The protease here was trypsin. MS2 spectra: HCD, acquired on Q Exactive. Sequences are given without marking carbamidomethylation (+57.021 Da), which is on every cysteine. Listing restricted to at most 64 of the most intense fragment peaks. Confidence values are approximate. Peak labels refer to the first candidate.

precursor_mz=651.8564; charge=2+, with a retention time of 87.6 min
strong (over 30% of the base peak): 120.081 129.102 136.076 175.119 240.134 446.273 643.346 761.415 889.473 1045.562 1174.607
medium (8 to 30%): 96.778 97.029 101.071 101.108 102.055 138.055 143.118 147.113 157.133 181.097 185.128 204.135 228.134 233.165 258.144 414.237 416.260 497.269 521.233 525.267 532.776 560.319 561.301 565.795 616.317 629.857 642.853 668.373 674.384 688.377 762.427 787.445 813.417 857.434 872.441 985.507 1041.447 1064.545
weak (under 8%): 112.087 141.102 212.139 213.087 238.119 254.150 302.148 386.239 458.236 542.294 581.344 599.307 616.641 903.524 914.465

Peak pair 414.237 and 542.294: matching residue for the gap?
Gap 128.057: glutamine (Q), residue mass 128.059.

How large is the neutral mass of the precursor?
It comes to 1301.698 Da, via (m/z − 1.00728) × 2.

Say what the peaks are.
y1: 175.119
y4: 446.273
y5: 561.301
y6: 674.384
y7: 761.415
y8: 889.473
y10: 1045.562
y11: 1174.607
b2: 258.144
b4: 414.237
b5: 542.294
b8: 857.434
y8-NH3: 872.441
b2-H2O: 240.134
b5-NH3: 525.267
a1: 101.108
a4: 386.239
p-H2O++: 642.853
p-NH3++: 643.346
internal AL-CO: 157.133
internal AL: 185.128
internal VQ: 228.134
immonium Q: 101.071
immonium E: 102.055
immonium R-NH3: 112.087

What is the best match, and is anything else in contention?
KEGVQSIDALSR (99%)

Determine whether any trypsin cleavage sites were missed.
Uncut after K1; total 1.

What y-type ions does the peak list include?
y1, y4, y5, y6, y7, y8, y10 and y11.